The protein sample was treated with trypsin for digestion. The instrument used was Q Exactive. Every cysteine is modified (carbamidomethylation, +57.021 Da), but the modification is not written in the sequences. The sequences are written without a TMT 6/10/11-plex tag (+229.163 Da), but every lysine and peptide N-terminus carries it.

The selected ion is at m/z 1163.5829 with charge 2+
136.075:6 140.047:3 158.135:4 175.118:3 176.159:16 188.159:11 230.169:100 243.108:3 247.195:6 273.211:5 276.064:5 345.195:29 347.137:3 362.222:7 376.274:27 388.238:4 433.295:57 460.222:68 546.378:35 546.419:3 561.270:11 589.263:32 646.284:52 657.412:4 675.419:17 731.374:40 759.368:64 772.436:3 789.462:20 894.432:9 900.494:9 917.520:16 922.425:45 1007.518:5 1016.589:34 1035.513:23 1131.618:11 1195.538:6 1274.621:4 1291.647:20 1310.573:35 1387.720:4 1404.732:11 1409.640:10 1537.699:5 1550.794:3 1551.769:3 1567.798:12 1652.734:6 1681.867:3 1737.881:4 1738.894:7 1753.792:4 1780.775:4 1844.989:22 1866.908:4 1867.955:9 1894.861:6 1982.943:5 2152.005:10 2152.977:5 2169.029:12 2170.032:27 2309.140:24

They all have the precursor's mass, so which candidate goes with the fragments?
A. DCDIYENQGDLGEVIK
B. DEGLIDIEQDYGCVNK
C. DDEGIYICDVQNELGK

Answer C: DDEGIYICDVQNELGK. Matched b and y ions: 2 for A, 2 for B and 24 for C.

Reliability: 99%
Peak identities:
230.169,intact tag
460.222,b2
759.368,b5
433.295,y2
646.284,b4
922.425,b6
731.374,a5
1310.573,b9
546.378,y3
1016.589,y7
589.263,b3
345.195,b1
376.274,y1
1035.513,b7
789.462,y5
1291.647,y9
675.419,y4
917.520,y6
1567.798,y11
561.270,a3
1404.732,y10
1131.618,y8
1409.640,b10
894.432,a6
900.494,y6-NH3
1738.894,y13 13C
136.075,immonium Y
1195.538,b8
276.064,int(CD)
1007.518,a7
1537.699,b11
1780.775,b13
657.412,y4-H2O
1274.621,y9-NH3
1737.881,y13
772.436,y5-NH3
243.108,int(QN)